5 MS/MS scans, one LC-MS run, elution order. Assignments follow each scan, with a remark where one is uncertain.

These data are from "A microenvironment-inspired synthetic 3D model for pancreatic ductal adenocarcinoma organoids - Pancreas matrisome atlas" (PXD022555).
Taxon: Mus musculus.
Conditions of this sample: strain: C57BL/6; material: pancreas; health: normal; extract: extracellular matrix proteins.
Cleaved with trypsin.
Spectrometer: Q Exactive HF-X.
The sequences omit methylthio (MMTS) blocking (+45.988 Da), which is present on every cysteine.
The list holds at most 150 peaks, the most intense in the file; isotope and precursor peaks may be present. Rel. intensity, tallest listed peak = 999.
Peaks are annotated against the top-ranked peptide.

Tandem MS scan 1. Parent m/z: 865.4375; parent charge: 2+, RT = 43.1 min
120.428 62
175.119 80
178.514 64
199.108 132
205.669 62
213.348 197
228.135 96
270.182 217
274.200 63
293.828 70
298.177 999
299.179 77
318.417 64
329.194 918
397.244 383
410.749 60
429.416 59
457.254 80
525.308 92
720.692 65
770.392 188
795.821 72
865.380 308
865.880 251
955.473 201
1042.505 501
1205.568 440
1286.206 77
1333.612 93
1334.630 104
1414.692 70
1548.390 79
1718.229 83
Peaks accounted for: 175.119 = y1 +R, 329.194 = y3 +PG, 457.254 = y4 +Q, 770.392 = y7 +GQQ, 955.473 = y9 +GQ, 1042.505 = y10 +S, 1205.568 = y11 +Y, 199.108 = b2 +(+27.99)-VA, 298.177 = b3 +V, 397.244 = b4 +V, 525.308 = b5 +Q, 1414.692 = y13-H2O, 270.182 = a3, 228.135 = internal VQ, 299.179 = b3 13C
Rank 1: (+27.99)-VAVVQYSGQGQQQPGR, probability 90%
Elemental formula: C73H116N24O25
Residues the ladder does not order: V1-A2, G8-Q9, G10-Q12, P14-G15

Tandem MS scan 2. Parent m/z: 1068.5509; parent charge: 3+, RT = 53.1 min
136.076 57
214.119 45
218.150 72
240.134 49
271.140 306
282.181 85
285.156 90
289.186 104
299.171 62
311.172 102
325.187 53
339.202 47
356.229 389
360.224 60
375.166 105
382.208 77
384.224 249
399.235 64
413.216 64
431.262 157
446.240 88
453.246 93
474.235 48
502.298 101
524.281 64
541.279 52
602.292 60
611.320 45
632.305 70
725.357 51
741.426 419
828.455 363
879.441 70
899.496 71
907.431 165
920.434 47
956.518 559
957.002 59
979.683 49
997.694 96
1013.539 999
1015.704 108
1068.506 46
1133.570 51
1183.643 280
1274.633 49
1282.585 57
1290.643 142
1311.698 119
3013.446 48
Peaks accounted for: 218.150 = y2 +AK, 289.186 = y3 +A, 360.224 = y4 +A, 431.262 = y5 +A, 502.298 = y6 +A, 741.426 = y9 +PAA, 828.455 = y10 +S, 899.496 = y11 +A, 956.518 = y12 +G, 1013.539 = y13 +G, 1183.643 = y15 +GL, 1311.698 = y17 +GA, 957.002 = y24²⁺, 214.119 = b3 +GGV, 271.140 = b4 +G, 384.224 = b5 +I, 1290.643 = b15, 356.229 = a5, 240.134 = internal PAA, 285.156 = internal GVGA, 299.171 = internal GAGL, 311.172 = internal PAAA, 375.166 = internal PGYG, 382.208 = internal PAAAA, 453.246 = internal PAAAAA, 474.235 = internal PGYGV, 136.076 = imm Y
Rank 1: GGVGIPTYGVGAGGFPGYGVGAGAGLGGASPAAAAAAAK isolated at M+1, probability 90%
Elemental formula: C143H220N40O44
Residues the ladder does not order: G1-V3, P6-F15, P16-A22, G23-A24, G25-L26, P31-A33, A38-K39

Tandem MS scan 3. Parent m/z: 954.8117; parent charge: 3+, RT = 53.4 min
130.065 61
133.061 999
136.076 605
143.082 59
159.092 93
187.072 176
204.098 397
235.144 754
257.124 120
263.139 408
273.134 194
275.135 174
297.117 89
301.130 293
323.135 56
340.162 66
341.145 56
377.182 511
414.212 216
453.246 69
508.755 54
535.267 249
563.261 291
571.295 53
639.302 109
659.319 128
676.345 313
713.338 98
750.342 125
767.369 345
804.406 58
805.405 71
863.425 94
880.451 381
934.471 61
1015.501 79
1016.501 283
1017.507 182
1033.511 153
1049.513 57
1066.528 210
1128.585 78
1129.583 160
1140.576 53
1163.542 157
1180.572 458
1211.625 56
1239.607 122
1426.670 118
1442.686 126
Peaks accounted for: 1129.583 = y11, 1015.501 = y21²⁺, 340.162 = b4, 1180.572 = b13, 1140.576 = y24-NH3²⁺, 323.135 = b4-NH3, 1163.542 = b13-NH3
Rank 1: GPQGQPGLPGHPGPMGPP(+15.99)GFPGINGPKGDK isolated at M+1, probability 25%; GPQGQPGLPGHPGPMGPPGFP(+15.99)GINGPKGDK isolated at M+1, probability 15%; GPQGQPGLPGHP(+15.99)GPMGPPGFPGINGPKGDK isolated at M+1, probability 5%

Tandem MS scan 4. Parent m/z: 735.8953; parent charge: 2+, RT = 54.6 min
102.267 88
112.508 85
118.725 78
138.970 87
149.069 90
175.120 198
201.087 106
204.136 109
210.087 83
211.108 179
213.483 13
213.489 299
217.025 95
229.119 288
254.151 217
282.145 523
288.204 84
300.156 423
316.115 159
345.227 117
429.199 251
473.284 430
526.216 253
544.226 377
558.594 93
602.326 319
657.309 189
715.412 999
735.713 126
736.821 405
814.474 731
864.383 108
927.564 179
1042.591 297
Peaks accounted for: 175.120 = y1 +R, 288.204 = y2 +L, 345.227 = y3 +G, 473.284 = y5 +GA, 602.326 = y6 +E, 715.412 = y7 +L, 814.474 = y8 +V, 927.564 = y9 +L, 1042.591 = y10 +D, 229.119 = b2 +(+27.99)-LS, 300.156 = b3 +A, 429.199 = b4 +E, 544.226 = b5 +D, 657.309 = b6 +L, 211.108 = b2-H2O, 282.145 = b3-H2O, 526.216 = b5-H2O, 201.087 = internal AE, 316.115 = internal AED
Rank 1: (+27.99)-LSAEDLVLEGAGLR, probability 90%
Elemental formula: C63H107N17O23
Residues the ladder does not order: L1-S2, G10-A11

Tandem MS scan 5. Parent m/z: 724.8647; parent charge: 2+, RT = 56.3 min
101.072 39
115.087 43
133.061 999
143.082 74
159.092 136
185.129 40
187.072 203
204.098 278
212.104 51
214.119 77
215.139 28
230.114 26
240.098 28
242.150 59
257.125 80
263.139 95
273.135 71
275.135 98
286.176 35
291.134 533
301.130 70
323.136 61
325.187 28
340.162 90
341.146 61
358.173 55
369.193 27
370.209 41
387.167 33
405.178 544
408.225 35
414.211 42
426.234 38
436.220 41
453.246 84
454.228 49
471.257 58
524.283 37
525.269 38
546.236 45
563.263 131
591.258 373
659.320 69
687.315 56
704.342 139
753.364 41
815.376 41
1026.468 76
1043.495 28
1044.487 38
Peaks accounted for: 133.061 = y1 +N, 204.098 = y2 +A, 275.135 = y3 +A, 291.134 = b2 +(+27.99)-YV, 405.178 = b3 +N, 591.258 = b4 +W, 704.342 = b5 +I, 187.072 = y2-NH3, 257.125 = y3-H2O, 370.209 = y4-H2O, 471.257 = y5-H2O, 387.167 = b3-H2O, 687.315 = b5-NH3, 815.376 = b6-NH3, 1043.495 = b8-H2O, 1044.487 = b8-NH3, 263.139 = a2, 563.263 = a4, 115.087 = internal AA-CO, 143.082 = internal AA, 185.129 = internal IA, 212.104 = internal QT-H2O, 214.119 = internal VN, 215.139 = internal TI, 230.114 = internal QT, 242.150 = internal IQ, 273.135 = internal NW-CO, 286.176 = internal TIA, 301.130 = internal NW, 340.162 = internal QQT-H2O, 358.173 = internal QQT, 414.211 = internal NWI, 101.072 = imm Q, 159.092 = imm W
Rank 1: (+27.99)-YVNWIQQTIAAN, probability 90%
Elemental formula: C66H97N17O20
Residues the ladder does not order: Y1-V2, Q6-I9